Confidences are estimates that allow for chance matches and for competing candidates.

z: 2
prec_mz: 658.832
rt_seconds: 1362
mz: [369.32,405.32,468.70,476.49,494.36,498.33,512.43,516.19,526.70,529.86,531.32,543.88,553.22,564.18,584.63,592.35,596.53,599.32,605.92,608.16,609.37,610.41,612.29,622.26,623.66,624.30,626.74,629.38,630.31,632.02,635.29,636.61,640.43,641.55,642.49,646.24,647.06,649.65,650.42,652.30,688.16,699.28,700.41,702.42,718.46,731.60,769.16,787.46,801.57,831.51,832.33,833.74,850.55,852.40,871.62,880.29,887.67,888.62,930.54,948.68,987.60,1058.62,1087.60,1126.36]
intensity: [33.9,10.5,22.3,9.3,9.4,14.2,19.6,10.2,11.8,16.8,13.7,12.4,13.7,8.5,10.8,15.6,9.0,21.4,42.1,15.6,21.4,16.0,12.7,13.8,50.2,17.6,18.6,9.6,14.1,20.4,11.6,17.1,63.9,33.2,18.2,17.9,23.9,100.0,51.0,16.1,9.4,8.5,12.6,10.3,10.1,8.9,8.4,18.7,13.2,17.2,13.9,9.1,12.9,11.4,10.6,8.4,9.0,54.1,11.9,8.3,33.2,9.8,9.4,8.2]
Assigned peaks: 649.65 [parent-H2O++] | 888.62 [y8] | 369.32 [y3] | 987.60 [y9] | 599.32 [y5] | 512.43 [b5-H2O] | 787.46 [y7] | 498.33 [y4] | 801.57 [b8-H2O] | 700.41 [y6] | 543.88 [y10++] | 930.54 [b9-H2O] | 718.46 [b7] | 494.36 [y9++]
Hits:
1. ETVVTSTTEPSR[+10.0083]: 0.99
Calculated mass: 1315.6495 Da
Intensity explained: 31%
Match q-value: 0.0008

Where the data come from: This sample is of Mus musculus origin. Proteolytic enzyme: trypsin. Instrument: Orbitrap Fusion (fragmentation by CID). Fragment m/z values are accurate only to about 0.5.